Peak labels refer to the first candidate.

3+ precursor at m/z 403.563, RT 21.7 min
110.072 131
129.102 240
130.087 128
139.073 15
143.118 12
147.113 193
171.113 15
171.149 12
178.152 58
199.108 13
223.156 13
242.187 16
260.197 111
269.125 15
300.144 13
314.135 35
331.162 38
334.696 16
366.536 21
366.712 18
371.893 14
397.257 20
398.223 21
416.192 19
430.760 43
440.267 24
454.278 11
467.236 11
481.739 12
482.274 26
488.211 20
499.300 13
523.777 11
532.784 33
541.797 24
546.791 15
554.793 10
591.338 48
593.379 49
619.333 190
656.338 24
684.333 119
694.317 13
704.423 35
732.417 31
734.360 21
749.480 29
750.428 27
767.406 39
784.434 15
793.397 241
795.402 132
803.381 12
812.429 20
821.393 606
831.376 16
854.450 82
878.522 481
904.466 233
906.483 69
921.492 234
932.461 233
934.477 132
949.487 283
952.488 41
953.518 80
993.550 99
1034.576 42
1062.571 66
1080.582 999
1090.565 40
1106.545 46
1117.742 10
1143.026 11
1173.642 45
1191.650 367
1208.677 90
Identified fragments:
147.113 y1 +K
260.197 y2 +I
397.257 y3 +H
593.379 y5 +PV
749.480 y6 +R
878.522 y7 +E
993.550 y8 +D
1080.582 y9 +S
331.162 b3 +KSD
812.429 b7
949.487 b8 +H
1062.571 b9 +I
129.102 y1-H2O
130.087 y1-NH3
242.187 y2-H2O
430.760 y7-H2O 2+
199.108 b2-NH3
314.135 b3-NH3
300.144 b5-NH3 2+
795.402 b7-NH3
932.461 b8-NH3
784.434 a7
921.492 a8
1034.576 a9
1208.677 prec
482.274 internal-ERPV
488.211 internal-SDER
110.072 imm(H)
Ranking:
1. KSDERPVHIK (0.99)
PTMs: none
Molecular formula: C52H89N17O16
Protein match: E3 ubiquitin-protein ligase TRIM33 (TRIM33, Q9UPN9)
Protein positions: 1118-1127
Species: Homo sapiens
Observed mass: 1207.667 Da

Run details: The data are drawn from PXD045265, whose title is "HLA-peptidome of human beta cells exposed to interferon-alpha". The origin of the sample is Homo sapiens. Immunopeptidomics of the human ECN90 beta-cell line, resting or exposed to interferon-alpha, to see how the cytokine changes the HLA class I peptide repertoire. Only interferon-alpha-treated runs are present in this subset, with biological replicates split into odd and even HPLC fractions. Conditions of this sample: strain: ECN90 beta-cell line; material: pancreatic beta cells; treatment: interferon-alpha; fraction: odd HPLC fractions pool. Measurement was carried out with no protease digestion. The instrument was Q Exactive HF.